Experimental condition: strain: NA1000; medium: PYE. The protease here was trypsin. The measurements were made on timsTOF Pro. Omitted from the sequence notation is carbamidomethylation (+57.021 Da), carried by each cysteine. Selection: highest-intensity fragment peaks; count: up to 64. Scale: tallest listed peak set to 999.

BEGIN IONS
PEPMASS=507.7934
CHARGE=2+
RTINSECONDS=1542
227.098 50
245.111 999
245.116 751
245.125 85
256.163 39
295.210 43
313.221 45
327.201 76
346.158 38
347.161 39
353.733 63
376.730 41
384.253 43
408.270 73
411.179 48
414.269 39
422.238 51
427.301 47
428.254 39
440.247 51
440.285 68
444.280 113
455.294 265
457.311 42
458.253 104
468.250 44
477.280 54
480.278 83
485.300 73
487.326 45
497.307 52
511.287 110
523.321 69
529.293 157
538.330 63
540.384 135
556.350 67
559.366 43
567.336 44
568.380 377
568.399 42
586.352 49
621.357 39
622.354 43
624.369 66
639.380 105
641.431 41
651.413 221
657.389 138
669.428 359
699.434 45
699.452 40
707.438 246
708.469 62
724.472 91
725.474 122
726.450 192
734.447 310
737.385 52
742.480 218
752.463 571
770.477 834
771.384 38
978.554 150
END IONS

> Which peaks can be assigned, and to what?
245.111 (y2) | 346.158 (y3) | 313.221 (b3) | 384.253 (b4) | 455.294 (b5) | 568.380 (b6) | 669.428 (b7) | 770.477 (b8) | 227.098 (y2-H2O) | 295.210 (b3-H2O) | 651.413 (b7-H2O) | 752.463 (b8-H2O) | 376.730 (b8-H2O^2) | 427.301 (a5) | 540.384 (a6) | 641.431 (a7) | 742.480 (a8) | 256.163 (int LAA) | 327.201 (int LAAA)

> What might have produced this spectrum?
KLAAALTTPE (confidence 99%)

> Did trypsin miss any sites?
Missed sites: 1, after K1.

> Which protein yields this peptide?
Lipoprotein (CCNA_02747, A0A0H3CD03), residues 244 to 253.